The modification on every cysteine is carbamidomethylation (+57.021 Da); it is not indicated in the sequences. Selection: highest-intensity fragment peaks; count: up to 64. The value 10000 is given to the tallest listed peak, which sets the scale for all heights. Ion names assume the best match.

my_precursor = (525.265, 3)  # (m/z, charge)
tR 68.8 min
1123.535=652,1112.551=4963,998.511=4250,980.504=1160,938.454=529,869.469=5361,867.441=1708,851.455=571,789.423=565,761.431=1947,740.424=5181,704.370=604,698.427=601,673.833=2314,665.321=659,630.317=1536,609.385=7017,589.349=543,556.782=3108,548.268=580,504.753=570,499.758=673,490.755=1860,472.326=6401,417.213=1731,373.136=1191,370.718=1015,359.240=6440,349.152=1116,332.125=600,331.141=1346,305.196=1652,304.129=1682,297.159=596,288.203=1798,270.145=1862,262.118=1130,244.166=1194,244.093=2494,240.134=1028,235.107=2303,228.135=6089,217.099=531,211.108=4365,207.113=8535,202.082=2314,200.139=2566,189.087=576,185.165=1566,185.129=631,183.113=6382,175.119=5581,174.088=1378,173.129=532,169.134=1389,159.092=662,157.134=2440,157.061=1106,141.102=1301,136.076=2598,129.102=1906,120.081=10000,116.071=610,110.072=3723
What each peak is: 120.081 (immonium F) | 207.113 (internal-SF-CO) | 609.385 (y5) | 359.240 (y3) | 472.326 (y4) | 228.135 (b2) | 175.119 (y1) | 869.469 (y7) | 740.424 (y6) | 1112.551 (y9) | 211.108 (b2-NH3) | 998.511 (y8) | 110.072 (immonium H) | 556.782 (y9++) | 200.139 (a2) | 244.093 (internal-NE) | 157.134 (internal-LA-CO) | 202.082 (internal-NS) | 673.833 (y11++) | 235.107 (internal-SF) | 490.755 (y8-H2O++) | 288.203 (y2) | 305.196 (y5++) | 630.317 (y10++) | 174.088 (internal-NS-CO) | 331.141 (internal-NSF-H2O) | 373.136 (internal-NEE) | 980.504 (y8-H2O) | 262.118 (internal-FN) | 349.152 (internal-NSF) | 370.718 (y6++) | 499.758 (y8++) | 665.321 (y11-NH3++) | 185.129 (internal-LA) | 297.159 (b3-H2O) | 548.268 (y9-NH3++) | 851.455 (y7-H2O) | 217.099 (internal-SF-H2O)
Top hit: LNSFNEEMHLALR - 0.99
Modified residues: none
Elemental formula: C68H108N20O21S
Bond coverage: 11 of 12
Source protein: Enoyl-CoA hydratase / short chain enoyl-CoA hydratase (Pden_4799, A1BBG6)
Measured neutral mass: 1572.773 Da
Order not fixed by the main ion series: L1-N2

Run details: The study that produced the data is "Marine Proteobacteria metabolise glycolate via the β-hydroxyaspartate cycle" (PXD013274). The specimen is from Paracoccus denitrificans PD1222. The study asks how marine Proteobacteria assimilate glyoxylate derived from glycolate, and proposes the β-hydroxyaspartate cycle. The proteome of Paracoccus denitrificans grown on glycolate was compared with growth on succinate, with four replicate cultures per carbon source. Sample conditions: strain: PD1222; material: cells; time: mid-exponential phase; extract: SDS lysate, tryptic peptides (SP3). The peptides come from proteins digested with trypsin. Spectra from Q Exactive.